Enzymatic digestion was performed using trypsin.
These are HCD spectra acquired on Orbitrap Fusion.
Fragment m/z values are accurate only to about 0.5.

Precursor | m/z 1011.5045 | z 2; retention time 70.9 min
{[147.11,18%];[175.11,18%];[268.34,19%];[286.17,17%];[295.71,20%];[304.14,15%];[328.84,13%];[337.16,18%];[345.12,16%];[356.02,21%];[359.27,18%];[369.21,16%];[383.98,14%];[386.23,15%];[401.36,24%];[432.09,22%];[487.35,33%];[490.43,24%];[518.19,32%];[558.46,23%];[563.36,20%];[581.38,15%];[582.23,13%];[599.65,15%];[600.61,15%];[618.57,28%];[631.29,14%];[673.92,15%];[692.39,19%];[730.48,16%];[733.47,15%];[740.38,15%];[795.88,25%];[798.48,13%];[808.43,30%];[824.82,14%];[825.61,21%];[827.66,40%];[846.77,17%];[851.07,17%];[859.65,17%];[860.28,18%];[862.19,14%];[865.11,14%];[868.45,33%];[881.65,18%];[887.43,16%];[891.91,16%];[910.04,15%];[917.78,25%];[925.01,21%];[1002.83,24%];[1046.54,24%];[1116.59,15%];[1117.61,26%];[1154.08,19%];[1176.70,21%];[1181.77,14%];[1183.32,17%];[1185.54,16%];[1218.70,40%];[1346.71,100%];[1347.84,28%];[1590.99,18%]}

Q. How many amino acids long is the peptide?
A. A total of 19 residues.

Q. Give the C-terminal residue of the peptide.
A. Arginine, written R.

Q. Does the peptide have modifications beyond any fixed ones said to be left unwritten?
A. No reportable modification.

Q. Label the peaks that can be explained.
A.
m/z 175.11: y1 +R
m/z 490.43: y4 +AED
m/z 1046.54: y9
m/z 1117.61: y10 +A
m/z 1218.70: y11 +T
m/z 1346.71: y13 +GA
m/z 673.92: y13^2
m/z 730.48: y14^2 +I
m/z 1590.99: y15 +M
m/z 860.28: y16^2 +Q
m/z 304.14: b3 +FGV
m/z 563.36: b5 +QM
m/z 1176.70: b12
m/z 401.36: y3-18
m/z 286.17: b3-18
m/z 733.47: y6 or b7
m/z 1002.83: p-18^2
m/z 1347.84: y13 13C

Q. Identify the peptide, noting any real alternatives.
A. FGVQMIGATAEAIDKAEDR
Estimated probability: 0.99

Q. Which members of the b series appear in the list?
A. b3, b5 and b12.

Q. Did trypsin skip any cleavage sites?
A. 1 (after K15).

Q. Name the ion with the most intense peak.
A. m/z 1346.71 represents y13, namely the last 13 residues (GATAEAIDKAEDR), charge 1+.